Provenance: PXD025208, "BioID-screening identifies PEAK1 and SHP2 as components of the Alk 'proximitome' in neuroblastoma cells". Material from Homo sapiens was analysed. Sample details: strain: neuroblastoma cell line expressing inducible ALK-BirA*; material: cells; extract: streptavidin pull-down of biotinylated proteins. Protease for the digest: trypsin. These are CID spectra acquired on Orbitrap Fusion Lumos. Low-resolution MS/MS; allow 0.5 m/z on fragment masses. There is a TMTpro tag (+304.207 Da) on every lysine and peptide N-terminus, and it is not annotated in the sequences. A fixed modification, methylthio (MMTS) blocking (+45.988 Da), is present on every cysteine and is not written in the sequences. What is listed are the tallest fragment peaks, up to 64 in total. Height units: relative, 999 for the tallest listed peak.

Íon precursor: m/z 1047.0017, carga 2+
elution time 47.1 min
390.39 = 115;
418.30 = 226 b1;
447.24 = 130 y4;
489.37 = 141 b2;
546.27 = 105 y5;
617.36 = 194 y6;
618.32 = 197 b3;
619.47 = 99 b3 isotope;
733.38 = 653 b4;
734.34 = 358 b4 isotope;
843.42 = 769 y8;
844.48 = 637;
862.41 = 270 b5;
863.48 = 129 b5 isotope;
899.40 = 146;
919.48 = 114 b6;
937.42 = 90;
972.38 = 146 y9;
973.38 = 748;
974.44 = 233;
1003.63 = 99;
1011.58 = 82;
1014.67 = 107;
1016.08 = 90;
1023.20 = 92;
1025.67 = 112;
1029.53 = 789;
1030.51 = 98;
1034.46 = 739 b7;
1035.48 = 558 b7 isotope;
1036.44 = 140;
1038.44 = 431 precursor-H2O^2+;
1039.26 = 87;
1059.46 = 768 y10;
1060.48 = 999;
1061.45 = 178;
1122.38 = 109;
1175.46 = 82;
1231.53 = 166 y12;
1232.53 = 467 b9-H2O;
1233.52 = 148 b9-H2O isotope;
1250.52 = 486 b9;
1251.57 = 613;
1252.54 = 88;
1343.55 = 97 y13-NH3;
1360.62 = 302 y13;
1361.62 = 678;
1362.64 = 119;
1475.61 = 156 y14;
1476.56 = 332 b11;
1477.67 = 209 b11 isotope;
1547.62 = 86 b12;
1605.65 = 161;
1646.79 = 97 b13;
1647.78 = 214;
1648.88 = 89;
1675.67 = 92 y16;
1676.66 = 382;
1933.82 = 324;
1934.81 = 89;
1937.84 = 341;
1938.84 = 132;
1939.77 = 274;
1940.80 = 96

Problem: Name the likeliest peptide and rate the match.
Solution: LAEDEGDSEPEAVGQSR - 99%

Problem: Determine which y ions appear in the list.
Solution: y4, y5, y6, y8, y9, y10, y12, y13, y14 and y16.